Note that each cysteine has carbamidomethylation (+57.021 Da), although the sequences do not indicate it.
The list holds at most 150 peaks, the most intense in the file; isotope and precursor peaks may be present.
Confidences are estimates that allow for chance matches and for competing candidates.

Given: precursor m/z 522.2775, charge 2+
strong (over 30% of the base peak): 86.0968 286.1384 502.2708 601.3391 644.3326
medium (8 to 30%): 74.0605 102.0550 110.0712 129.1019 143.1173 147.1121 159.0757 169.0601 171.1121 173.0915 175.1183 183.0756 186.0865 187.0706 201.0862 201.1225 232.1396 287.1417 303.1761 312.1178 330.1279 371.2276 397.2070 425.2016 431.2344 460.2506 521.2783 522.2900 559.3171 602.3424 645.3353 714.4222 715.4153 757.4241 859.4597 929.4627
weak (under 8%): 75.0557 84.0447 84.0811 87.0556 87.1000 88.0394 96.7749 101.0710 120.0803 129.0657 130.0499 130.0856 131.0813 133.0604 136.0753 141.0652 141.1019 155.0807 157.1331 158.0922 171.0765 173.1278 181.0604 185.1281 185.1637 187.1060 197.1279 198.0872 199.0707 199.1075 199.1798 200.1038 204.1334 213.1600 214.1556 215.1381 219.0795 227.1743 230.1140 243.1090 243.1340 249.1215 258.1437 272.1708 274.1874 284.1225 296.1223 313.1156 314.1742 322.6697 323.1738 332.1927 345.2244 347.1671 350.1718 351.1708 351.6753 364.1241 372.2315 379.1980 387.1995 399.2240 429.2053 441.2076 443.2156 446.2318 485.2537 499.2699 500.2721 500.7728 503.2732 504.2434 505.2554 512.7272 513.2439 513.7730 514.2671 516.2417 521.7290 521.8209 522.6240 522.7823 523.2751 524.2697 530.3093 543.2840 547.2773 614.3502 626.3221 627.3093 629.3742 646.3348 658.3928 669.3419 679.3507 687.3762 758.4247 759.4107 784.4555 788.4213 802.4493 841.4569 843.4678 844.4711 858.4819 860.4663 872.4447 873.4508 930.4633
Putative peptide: EAEIVAQAGR, probability 0.99
Mods: none; Chemical formula: C43H74N14O16; Error: -0.3 ppm; Intensity explained: 32%; Cleavages seen: 8 of 9; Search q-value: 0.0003; Neutral mass: 1042.540 Da; Stretches of unproven order: E1-A2
Fragment annotation:
- 86.0968: imm L/I
- 601.3391: y6
- 502.2708: y5
- 330.1279: b3
- 714.4222: y7
- 175.1183: y1
- 232.1396: y2
- 173.0915: a2
- 183.0756: b2-H2O
- 102.0550: a1
- 602.3424: y6 isotope
- 431.2344: y4
- 312.1178: b3-H2O
- 201.0862: b2
- 425.2016: b4-H2O
- 303.1761: y3
- 843.4678: y8
- 503.2732: y5 isotope
- 84.0447: imm E-H2O
- 87.1000: imm L/I isotope
- 101.0710: imm Q
- 443.2156: b4
- 844.4711: y8 isotope
- 158.0922: y1-NH3
- 524.2697: b5-H2O

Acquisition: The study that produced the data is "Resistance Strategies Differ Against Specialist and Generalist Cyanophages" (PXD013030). Sample conditions: organism: Synechococcus; treatment: cyanophage infection. Proteins were subjected to digestion with trypsin. MS/MS on Q Exactive, fragmentation by HCD.